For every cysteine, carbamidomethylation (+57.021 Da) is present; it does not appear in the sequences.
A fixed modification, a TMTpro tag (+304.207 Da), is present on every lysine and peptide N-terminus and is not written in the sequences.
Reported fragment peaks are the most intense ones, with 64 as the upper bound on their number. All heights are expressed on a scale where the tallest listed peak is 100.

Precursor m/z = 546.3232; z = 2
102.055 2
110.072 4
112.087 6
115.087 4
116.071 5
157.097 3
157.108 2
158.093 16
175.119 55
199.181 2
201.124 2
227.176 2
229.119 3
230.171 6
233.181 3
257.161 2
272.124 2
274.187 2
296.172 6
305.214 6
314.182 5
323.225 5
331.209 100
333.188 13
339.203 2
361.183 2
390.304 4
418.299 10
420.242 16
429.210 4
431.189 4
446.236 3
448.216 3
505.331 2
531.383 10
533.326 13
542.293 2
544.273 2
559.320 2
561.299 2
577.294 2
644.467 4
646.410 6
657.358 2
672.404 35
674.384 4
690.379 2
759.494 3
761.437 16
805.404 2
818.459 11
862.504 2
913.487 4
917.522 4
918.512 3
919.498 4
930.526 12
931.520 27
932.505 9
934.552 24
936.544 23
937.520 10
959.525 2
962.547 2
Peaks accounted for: 175.119: y_1 | 274.187: y_2 | 331.209: y_3 | 446.236: y_4 | 559.320: y_5 | 672.404: y_6 | 420.242: b_1 | 533.326: b_2 | 646.410: b_3 | 761.437: b_4 | 818.459: b_5 | 917.522: b_6 | 157.108: y_1-H2O | 158.093: y_1-NH3 | 257.161: y_2-NH3 | 314.182: y_3-NH3 | 429.210: y_4-NH3 | 542.293: y_5-NH3 | 505.331: a_2 | 157.097: internal GV | 199.181: internal IL-CO | 201.124: internal LD-CO | 227.176: internal IL | 229.119: internal LD | 272.124: internal DGV | 112.087: R-NH3 immonium | 305.214: intact tag
Rank 1: DILDGVR
Confidence in the match: 0.99
Mods: only the fixed ones
Molecular formula: C41[13C]7H83N11[15N]2O15
Monoisotopic mass: 1090.6307 Da
Intensity explained: 59%
Neutral mass: 1090.632 Da

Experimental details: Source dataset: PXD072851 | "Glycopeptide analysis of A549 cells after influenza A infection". Experimental condition: organism: Homo sapiens; influenza A virus; strain: A549; material: cells; fraction: F13. The protease used was trypsin. Fragment ions were generated by HCD.